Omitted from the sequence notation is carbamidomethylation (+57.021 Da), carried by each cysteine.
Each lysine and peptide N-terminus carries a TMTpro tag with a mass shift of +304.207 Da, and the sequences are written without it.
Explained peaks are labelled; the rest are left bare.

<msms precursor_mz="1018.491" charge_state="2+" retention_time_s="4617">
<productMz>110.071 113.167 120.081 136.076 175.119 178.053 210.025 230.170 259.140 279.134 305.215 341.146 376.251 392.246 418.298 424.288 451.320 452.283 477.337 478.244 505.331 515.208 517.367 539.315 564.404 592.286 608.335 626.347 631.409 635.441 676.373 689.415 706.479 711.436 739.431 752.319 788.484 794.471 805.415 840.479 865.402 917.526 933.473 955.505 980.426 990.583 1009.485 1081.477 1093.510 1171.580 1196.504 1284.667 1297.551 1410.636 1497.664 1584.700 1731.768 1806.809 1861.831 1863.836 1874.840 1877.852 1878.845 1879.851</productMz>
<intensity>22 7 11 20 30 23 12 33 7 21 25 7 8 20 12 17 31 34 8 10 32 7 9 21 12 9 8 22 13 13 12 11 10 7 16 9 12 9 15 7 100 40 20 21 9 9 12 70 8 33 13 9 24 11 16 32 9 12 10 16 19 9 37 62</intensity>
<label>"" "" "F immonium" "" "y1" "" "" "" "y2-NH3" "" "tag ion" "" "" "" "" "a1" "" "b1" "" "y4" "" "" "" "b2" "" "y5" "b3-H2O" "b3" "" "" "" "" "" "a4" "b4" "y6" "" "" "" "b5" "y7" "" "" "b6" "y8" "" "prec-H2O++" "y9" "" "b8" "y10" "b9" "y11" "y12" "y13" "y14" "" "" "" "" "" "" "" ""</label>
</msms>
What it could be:
1) FSSITDTDICNAMTR: 0.99
Monoisotopic mass: 2034.9675 Da
Share of listed intensity explained: 48%
Bonds covered: 12 of 14
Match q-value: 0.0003
Taxon: Mus musculus

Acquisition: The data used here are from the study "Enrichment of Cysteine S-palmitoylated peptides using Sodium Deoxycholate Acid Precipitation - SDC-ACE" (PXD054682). Organisms in this study: Acyrthosiphon pisum and Mus musculus. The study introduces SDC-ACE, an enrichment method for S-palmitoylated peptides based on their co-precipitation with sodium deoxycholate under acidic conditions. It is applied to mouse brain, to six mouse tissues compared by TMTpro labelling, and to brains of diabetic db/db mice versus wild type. Sample details: material: tissue membrane protein fraction (pooled TMT mix of six tissues); tmt channels: kidney, heart, brain, liver, brown adipose tissue, white adipose tissue (2 replicates each), tissue mixture; extract: SDC-ACE enriched de-palmitoylated peptides; method: TMTpro labelling, high pH RP fractionation, Orbitrap Exploris 480, HCD; fraction: high pH fraction 05. Proteins were cut into peptides with trypsin. Ion dissociation was performed by HCD.